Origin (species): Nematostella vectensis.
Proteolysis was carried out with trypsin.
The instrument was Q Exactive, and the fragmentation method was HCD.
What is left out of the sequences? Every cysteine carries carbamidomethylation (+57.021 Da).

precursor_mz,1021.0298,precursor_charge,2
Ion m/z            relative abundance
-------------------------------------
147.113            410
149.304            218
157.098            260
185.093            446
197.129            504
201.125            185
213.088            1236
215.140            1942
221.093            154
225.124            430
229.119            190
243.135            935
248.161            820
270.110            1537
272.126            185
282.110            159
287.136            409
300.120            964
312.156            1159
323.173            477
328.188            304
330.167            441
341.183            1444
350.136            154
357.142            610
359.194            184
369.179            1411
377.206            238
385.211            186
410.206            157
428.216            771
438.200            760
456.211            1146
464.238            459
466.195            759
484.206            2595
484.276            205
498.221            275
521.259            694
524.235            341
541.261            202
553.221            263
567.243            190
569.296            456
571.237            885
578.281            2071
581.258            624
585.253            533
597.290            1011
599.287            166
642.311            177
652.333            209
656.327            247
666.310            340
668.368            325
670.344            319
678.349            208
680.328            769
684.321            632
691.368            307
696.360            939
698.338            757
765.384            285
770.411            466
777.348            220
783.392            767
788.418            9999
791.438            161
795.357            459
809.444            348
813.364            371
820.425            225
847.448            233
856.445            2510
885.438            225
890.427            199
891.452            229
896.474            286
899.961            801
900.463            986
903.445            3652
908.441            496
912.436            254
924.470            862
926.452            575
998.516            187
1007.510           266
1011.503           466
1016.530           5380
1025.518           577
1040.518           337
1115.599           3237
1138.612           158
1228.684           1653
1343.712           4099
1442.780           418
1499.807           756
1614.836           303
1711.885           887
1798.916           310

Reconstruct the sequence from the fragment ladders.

The precursor ion at m/z 1021.0298 carries charge 2+, so its neutral mass is 2040.045 Da.

y series, read from the C-terminus, beginning at water plus a proton (19.018):
y1 147.113: +128.095 = K
y2 248.161: +101.048 = T
y3 377.206: +129.045 = E
y4 464.238: +87.032 = S
y5 521.259: +57.021 = G
y6 578.281: +57.022 = G
y7 691.368: +113.087 = L/I
y8 788.418: +97.050 = P
y9 903.445: +115.027 = D
y10 1016.530: +113.085 = L/I
y11 1115.599: +99.069 = V
y12 1228.684: +113.085 = L/I
y13 1343.712: +115.028 = D
y14 1442.780: +99.068 = V
y15 1499.807: +57.027 = G
y16 1614.836: +115.029 = D
y17 1711.885: +97.049 = P
y18 1798.916: +87.031 = S
Mass difference, last y ion to MH+: 242.14 = a gap that could be E + L/I, or K + N

b ladder, starting at 1.007 for a proton, read from the N-terminus:
b2 243.135: +242.128 = a gap that could be E + L/I, or K + N
b3 330.167: +87.032 = S
b ion 698.338: +368.171 = an unassigned stretch
b ion 813.364: +115.026 = D
b ion 926.452: +113.088 = L/I
b ion 1025.518: +99.066 = V
b ion 1138.612: +113.094 = L/I

What the steps support is [242.128]SPDGVDLVLDPLGGSETK; they leave the rest open. Read L as L or I.

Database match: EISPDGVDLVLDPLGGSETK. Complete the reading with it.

242.128 = EI (calculated 242.127)
Total: 2040.026 Da calculated, 2040.045 Da from the precursor.

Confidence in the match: near certain
Ions assigned: y8 at 788.418, y10 at 1016.530, y13 at 1343.712, y9 at 903.445, y11 at 1115.599, internal PDGVD at 484.206, y17++ at 856.445, y6 at 578.281, a2 at 215.140, y12 at 1228.684, internal PDG at 270.110, internal PDGV at 369.179, internal PD at 213.088, b3-H2O at 312.156, internal PDGVDL at 597.290, y18++ iso1 at 900.463, internal SPD at 300.120, b2 at 243.135, y17 at 1711.885, y2 at 248.161, y18++ at 899.961, b7-H2O at 680.328, b7 at 698.338, y15 at 1499.807, y5 at 521.259, b6-H2O at 581.258, internal SPDG at 357.142, b10 at 1025.518, b9 at 926.452, b9-H2O at 908.441, y8-H2O at 770.411, y4 at 464.238, b8-H2O at 795.357, internal SP at 185.093, b3 at 330.167, b2-H2O at 225.124, y14 at 1442.780, y1 at 147.113, b8 at 813.364, b5-H2O at 524.235, a7 at 670.344, y18 at 1798.916, y7 at 691.368, internal VDL at 328.188, y16 at 1614.836, b10-H2O at 1007.510, internal GV at 157.098, y3 at 377.206, y18-NH3++ at 891.452, y9-H2O at 885.438, internal PLGGSE at 541.261, internal DL at 229.119, y10-H2O at 998.516, internal GVDL at 385.211, internal IS at 201.125, internal DGV at 272.126, y3-H2O at 359.194, internal SPD-H2O at 282.110, b11 at 1138.612